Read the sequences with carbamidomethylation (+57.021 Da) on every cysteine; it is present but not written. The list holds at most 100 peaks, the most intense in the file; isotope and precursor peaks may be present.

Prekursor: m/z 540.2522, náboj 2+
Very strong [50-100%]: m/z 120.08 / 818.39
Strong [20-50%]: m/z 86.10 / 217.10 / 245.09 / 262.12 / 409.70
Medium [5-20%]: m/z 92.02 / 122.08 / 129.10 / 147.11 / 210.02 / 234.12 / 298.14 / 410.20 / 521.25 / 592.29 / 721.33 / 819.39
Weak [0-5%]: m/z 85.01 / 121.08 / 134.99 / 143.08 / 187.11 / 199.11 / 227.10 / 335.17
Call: FNPEAWGMK [high]
Explained intensity: 76%
Bonds covered: 6 of 8
Order not shown by the fragments: F1-N2, G7-M8
Marked peaks: F immonium (120.08); y7 (818.39); y7(2+) (409.70); b2 (262.12); b2-NH3 (245.09); y7 iso1 (819.39); y5 (592.29); y7(2+) iso1 (410.20); y1-H2O (129.10); a2 (234.12); y6 (721.33); int. PEA (298.14); y4 (521.25); y1 (147.11); y3 (335.17); int. PE (227.10); int. PE-CO (199.11); F immonium iso1 (121.08)

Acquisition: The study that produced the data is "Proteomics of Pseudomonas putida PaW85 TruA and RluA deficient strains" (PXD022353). The sample comes from Pseudomonas putida KT2440. Sample conditions: strain: PaW85 (KT2440 isogenic); material: whole cells; genotype: rluA deletion; medium: M9 glucose + casamino acids; time: mid-log phase. The digest was prepared with trypsin. For these measurements the instrument was LTQ Orbitrap XL.